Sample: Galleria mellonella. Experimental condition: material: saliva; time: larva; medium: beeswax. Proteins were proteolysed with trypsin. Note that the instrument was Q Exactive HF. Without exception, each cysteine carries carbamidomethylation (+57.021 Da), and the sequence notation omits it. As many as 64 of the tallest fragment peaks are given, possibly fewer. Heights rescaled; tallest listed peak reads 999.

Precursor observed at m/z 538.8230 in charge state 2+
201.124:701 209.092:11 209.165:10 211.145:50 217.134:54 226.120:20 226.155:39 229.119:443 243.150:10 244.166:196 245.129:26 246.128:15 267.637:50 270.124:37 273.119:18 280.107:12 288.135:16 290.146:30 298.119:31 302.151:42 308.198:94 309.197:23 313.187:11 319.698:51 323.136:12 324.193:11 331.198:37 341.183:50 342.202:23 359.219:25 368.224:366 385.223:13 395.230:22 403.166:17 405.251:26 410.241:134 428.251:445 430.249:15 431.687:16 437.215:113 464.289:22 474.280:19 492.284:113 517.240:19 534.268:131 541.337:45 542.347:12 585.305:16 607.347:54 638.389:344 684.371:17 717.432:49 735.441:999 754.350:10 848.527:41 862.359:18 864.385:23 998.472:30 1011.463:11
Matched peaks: y2 +PK at 244.166, y3 +S at 331.198, y4 +P at 428.251, y5 +I at 541.337, y6 +P at 638.389, y6(2+) at 319.698, y7 +P at 735.441, y7(2+) at 368.224, y8 +L at 848.527, b2 +DL at 229.119, b3 +L at 342.202, y2-18 at 226.155, y3-18 at 313.187, y4-18 at 410.241, y7-18 at 717.432, y7-18(2+) at 359.219, b3-18 at 324.193, a2 at 201.124, LP internal at 211.145, LPP internal at 308.198, PIPS internal at 395.230, PPIP internal at 405.251, PPIPS internal at 492.284
Proposed sequence: DLLPPIPSPK (confidence 99%)
Formula: C51H85N11O14; Share of listed intensity explained: 81%; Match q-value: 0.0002; Source protein: Beta-galactosidase (LOC113517594, A0ABM3MGP1); Position in protein: 396-405